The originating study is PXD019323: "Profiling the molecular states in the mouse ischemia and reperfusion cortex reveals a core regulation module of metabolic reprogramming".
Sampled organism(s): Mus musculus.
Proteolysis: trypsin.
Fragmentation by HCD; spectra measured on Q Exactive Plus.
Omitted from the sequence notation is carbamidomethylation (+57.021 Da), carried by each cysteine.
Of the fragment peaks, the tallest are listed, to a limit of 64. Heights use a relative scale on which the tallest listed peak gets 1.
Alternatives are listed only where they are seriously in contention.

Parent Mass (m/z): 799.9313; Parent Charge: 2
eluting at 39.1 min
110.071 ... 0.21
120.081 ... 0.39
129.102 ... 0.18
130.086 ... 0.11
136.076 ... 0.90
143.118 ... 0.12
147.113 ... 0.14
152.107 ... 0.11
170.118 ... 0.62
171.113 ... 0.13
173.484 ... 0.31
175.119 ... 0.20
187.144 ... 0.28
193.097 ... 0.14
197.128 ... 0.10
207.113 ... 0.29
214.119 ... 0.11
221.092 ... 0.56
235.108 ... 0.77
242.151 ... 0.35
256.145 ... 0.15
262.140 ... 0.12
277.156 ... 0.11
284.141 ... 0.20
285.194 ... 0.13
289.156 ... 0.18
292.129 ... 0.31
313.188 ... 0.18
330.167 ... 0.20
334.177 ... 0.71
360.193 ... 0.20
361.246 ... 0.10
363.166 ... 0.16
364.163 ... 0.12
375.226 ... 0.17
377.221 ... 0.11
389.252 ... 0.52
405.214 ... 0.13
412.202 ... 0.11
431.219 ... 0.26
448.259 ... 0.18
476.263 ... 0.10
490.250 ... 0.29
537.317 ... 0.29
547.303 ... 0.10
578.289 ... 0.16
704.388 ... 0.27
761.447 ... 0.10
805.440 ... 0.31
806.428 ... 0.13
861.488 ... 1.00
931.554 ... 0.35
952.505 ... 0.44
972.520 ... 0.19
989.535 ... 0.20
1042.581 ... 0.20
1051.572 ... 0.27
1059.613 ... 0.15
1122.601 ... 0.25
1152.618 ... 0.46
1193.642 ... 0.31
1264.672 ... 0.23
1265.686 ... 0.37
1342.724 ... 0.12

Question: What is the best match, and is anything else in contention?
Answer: YAVLYQPLFDK(hib)R
Chance of being right: 0.90

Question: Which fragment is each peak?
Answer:
120.081  imm. F
136.076  imm. Y
175.119  y1
207.113  a2
235.108  b2
334.177  b3
389.252  y2
405.214  internal-LYQ
861.488  y6
972.520  y7-NH3
989.535  y7
1152.618  y8
1265.686  y9

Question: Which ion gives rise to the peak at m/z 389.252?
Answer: m/z 389.252 is due to y2, that is, the last 2 residues (KR), charge 1+.